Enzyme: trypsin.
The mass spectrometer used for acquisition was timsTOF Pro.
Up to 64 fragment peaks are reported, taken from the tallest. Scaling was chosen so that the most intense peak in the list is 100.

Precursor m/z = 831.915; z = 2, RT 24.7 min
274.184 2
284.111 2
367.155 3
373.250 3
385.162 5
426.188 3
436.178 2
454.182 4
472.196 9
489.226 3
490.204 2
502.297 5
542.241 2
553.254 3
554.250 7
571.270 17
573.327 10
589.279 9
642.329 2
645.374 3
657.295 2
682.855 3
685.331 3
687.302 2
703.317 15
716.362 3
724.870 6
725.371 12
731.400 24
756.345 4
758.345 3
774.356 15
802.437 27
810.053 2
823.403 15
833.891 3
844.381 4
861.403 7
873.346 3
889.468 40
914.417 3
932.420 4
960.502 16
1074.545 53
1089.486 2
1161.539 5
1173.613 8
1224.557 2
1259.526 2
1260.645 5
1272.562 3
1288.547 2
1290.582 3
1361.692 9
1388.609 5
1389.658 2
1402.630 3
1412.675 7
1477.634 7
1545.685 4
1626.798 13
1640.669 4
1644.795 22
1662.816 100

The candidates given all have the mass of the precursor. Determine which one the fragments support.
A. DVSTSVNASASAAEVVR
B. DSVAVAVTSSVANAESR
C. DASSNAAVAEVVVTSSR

A - DVSTSVNASASAAEVVR. b and y ions matched to peaks: 21 for A, 1 for B and 0 for C.

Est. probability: 99%
Interpreted peaks:
274.184  y2
373.250  y3
502.297  y4
573.327  y5
731.400  y7
802.437  y8
889.468  y9
960.502  y10
1074.545  y11
1173.613  y12
1260.645  y13
1361.692  y14
724.870  y15^2
490.204  b5
589.279  b6
703.317  b7
774.356  b8
861.403  b9
932.420  b10
1161.539  b13
1290.582  b14
1389.658  b15
716.362  y15-NH3^2
385.162  b4-H2O
472.196  b5-H2O
571.270  b6-H2O
756.345  b8-H2O
844.381  b9-NH3
914.417  b10-H2O
1272.562  b14-H2O
823.403  p-NH3^2
1662.816  p